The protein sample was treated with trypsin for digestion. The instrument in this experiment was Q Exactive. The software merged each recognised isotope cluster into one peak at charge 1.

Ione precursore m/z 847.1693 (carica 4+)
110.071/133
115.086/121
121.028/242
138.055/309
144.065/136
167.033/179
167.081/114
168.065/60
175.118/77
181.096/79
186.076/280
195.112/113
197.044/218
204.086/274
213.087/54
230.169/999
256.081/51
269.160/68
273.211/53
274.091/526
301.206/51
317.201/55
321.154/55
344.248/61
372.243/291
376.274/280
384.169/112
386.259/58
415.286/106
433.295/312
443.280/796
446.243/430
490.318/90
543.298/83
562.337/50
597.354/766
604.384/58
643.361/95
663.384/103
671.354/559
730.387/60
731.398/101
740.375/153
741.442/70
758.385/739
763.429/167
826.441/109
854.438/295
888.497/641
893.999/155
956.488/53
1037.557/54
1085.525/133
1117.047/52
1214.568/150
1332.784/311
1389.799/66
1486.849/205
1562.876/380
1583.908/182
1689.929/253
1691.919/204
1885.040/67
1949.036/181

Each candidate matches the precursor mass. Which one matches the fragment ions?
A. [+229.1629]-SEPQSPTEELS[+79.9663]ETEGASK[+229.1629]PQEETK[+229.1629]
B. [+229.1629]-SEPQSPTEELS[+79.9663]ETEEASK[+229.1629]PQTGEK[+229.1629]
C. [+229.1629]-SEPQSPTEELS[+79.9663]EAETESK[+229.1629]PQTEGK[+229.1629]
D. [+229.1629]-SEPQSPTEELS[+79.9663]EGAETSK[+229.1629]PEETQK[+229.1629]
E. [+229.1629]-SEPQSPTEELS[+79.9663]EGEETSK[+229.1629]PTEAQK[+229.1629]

[+229.1629]-SEPQSPTEELS[+79.9663]EAETESK[+229.1629]PQTEGK[+229.1629], choice C. A count of matched b and y ions gives 9 for A, 13 for B, 16 for C, 9 for D and 9 for E.

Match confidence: 0.90
Close rivals: [+229.1629]-SEPQSPTEELSEAET[+79.9663]ESK[+229.1629]PQTEGK[+229.1629] (0.10)
Fragment annotation for the first candidate:
376.274: y1
433.295: y2
562.337: y3
663.384: y4
888.497: y6
1332.784: y8
1562.876: y10
1691.919: y11
317.201: b1
446.243: b2
543.298: b3
671.354: b4
758.385: b5
956.488: b7
1085.525: b8
1214.568: b9
415.286: y2-H2O
1037.557: y15-H3PO4^2+
740.375: b5-H2O
643.361: a4
730.387: a5
230.169: whole tag